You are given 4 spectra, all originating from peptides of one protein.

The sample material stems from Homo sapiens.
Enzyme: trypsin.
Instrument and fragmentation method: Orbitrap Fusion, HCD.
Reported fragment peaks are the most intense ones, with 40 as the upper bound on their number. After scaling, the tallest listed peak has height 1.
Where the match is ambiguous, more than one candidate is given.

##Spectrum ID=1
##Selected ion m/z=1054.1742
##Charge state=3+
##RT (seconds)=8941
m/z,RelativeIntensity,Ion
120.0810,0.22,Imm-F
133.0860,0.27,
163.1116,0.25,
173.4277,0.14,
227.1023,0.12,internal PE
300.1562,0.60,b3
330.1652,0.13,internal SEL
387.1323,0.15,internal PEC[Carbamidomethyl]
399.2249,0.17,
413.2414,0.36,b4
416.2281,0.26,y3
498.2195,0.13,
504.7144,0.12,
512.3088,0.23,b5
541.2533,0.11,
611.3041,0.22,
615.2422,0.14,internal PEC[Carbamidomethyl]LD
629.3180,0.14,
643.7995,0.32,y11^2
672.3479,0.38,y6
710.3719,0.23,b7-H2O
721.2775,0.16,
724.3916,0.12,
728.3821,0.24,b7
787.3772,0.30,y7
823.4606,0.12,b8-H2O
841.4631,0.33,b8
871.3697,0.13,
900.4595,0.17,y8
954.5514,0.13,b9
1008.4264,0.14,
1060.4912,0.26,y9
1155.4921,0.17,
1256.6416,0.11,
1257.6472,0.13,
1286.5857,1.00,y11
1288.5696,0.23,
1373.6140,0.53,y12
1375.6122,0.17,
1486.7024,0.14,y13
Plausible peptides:
1) ADIIVSELLGSFADNELSPEC[Carbamidomethyl]LDGAQHFL, probability 99%

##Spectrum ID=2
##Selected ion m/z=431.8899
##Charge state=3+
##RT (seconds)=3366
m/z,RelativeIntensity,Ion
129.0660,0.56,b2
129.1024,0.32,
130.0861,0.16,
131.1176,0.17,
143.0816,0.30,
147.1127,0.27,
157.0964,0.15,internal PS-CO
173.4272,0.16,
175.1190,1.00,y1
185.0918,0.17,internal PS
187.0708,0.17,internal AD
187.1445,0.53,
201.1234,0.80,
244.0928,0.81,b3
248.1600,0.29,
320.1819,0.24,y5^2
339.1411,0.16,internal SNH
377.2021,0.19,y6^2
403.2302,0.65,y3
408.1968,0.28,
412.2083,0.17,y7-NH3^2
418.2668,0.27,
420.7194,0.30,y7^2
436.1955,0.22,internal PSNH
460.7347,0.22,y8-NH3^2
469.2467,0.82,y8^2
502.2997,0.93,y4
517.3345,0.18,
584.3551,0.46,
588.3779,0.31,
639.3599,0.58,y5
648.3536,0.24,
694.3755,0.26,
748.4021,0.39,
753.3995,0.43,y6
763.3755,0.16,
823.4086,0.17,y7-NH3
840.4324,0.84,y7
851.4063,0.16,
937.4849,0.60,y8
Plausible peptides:
1) GADLPSNHVIDR, probability 99%

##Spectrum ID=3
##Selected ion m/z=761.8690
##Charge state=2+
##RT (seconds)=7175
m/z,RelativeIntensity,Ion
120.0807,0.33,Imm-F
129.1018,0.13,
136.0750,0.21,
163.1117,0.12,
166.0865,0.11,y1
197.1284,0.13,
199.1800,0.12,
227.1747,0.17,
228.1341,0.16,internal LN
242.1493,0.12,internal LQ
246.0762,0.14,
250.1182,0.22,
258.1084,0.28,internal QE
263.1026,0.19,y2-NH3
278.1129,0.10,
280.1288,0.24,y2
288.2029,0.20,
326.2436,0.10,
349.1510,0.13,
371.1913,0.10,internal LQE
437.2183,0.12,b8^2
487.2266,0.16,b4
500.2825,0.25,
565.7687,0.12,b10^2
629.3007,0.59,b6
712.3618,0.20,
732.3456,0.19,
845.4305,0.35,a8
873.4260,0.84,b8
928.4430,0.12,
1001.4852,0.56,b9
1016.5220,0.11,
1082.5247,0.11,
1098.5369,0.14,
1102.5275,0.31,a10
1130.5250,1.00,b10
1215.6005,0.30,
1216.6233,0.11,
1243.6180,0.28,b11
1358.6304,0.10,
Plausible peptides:
1) RNSEAAMLQELNF, probability 99%

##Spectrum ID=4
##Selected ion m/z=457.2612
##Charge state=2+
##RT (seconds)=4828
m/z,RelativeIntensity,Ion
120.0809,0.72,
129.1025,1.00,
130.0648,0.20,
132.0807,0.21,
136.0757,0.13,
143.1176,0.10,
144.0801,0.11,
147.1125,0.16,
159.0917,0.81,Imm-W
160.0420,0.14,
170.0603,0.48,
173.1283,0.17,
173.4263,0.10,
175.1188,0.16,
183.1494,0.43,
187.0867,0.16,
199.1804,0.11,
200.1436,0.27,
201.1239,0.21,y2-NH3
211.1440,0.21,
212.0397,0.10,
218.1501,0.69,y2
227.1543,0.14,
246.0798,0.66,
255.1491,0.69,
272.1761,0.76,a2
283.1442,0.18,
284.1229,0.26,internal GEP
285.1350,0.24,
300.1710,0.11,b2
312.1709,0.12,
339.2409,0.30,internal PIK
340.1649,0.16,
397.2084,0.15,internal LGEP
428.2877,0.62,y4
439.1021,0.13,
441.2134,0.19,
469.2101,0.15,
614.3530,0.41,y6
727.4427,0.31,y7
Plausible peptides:
1) WLGEPIKA, probability 99%

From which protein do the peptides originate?
Protein arginine N-methyltransferase 5 (PRMT5, O14744).

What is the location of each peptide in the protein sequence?
RNSEAAMLQELNF (101-113), GADLPSNHVIDR (209-220), WLGEPIKA (221-228), ADIIVSELLGSFADNELSPECLDGAQHFL (429-457).

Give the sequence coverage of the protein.
62 of 637 residues (10%).